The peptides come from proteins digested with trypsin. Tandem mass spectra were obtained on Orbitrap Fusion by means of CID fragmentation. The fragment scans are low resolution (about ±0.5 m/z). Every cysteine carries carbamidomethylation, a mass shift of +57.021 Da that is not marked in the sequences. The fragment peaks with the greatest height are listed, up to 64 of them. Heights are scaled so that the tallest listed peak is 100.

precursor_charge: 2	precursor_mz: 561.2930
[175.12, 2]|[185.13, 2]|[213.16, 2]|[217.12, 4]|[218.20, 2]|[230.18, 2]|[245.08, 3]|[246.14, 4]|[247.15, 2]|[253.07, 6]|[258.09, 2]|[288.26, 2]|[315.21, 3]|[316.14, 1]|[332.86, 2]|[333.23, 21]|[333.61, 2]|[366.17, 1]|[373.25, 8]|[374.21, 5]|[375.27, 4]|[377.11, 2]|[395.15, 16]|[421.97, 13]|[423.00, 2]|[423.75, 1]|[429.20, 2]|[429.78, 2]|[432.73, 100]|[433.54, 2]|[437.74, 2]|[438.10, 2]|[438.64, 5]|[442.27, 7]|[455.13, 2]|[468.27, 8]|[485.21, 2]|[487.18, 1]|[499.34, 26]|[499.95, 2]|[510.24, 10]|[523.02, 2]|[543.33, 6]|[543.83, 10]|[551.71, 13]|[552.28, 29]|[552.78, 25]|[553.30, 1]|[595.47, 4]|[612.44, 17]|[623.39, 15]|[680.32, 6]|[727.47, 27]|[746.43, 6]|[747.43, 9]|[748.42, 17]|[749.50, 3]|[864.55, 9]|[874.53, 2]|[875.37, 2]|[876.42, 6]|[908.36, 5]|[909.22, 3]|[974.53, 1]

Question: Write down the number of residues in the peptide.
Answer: Residue count: 10.

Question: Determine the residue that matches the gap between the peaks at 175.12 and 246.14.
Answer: Difference 71.02, in line with alanine (A) (residue mass 71.04).

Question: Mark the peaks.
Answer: y1 175.12; y2 246.14; y4 442.27; y5 499.34; y6 612.44; y7 727.47; y8 864.55; y8^2+ 432.73; y9^2+ 468.27; b2 258.09; b3 395.15; b4 510.24; b5 623.39; b6 680.32; b8 876.42; prec-18^2+ 552.28

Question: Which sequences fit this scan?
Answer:
  WAHDLGPVAR 99%